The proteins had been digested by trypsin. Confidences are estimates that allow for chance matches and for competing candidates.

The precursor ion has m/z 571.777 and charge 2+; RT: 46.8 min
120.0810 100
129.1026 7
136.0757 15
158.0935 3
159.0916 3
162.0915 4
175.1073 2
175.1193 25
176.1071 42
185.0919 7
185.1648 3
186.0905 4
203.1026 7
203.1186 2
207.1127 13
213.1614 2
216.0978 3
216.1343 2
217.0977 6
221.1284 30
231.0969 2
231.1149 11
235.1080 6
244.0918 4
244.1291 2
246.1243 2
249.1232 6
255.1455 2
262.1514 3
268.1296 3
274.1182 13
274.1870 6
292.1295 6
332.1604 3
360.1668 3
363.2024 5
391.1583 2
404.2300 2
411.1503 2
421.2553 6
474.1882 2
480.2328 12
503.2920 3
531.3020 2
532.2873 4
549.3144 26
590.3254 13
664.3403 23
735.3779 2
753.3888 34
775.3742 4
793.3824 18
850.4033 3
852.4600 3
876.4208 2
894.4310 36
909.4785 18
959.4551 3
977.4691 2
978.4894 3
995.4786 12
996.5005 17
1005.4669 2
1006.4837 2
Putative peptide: FTTEDQFVR, 99%
Mods: none; Backbone bonds with an ion: 8 of 8; From protein: Dynein-1, subspecies f (PTSG_10214, F2UQM7)
Ions assigned:
120.0810 → F immonium
158.0935 → y1-NH3
175.1073 → internal TT-CO
175.1193 → y1
185.0919 → internal TT-H2O
203.1026 → internal TT
216.0978 → internal DQ-CO
221.1284 → a2
231.0969 → internal TE
231.1149 → b2-H2O
244.0918 → internal DQ
249.1232 → b2
274.1870 → y2
332.1604 → b3-H2O
391.1583 → internal DQF
404.2300 → y3-NH3
421.2553 → y3
531.3020 → y4-H2O
532.2873 → y4-NH3
549.3144 → y4
664.3403 → y5
775.3742 → y6-H2O
793.3824 → y6
876.4208 → y7-H2O
894.4310 → y7
977.4691 → y8-H2O
995.4786 → y8